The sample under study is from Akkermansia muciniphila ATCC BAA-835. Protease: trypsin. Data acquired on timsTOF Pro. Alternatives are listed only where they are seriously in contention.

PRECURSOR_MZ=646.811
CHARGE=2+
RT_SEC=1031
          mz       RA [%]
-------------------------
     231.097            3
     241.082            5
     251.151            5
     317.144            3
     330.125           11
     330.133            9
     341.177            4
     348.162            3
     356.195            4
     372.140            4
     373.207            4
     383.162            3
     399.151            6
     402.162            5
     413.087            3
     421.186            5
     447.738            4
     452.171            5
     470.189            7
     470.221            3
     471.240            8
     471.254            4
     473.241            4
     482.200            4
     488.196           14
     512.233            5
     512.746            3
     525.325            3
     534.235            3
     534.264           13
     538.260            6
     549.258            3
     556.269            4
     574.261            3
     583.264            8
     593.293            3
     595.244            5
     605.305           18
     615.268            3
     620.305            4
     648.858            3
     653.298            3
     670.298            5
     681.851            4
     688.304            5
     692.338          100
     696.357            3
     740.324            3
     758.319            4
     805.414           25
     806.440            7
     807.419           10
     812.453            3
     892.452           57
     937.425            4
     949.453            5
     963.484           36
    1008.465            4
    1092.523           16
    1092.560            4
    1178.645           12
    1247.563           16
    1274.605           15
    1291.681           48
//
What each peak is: 692.338 y6, 892.452 y8, 963.484 y9, 805.414 y7, 605.305 y5, 1092.523 y10, 488.196 b5, 534.264 y4, 330.125 int. EEA, 330.133 b3, 583.264 b6-H2O, 470.189 b5-H2O, 538.260 y10-NH3^2+, 421.186 y3, 670.298 b7-H2O, 688.304 b7, 473.241 y9-H2O^2+, 383.162 b4-H2O
Peptide matches: {"AEEASISALMDR": 0.99}
Chemical formula: C52H89N15O21S | Theoretical neutral mass: 1291.6078 Da | Share of listed intensity explained: 56% | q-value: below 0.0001 | Protein: Transcription-repair-coupling factor (mfd, A0AAX0WQL0) | Precursor neutral mass: 1291.607 Da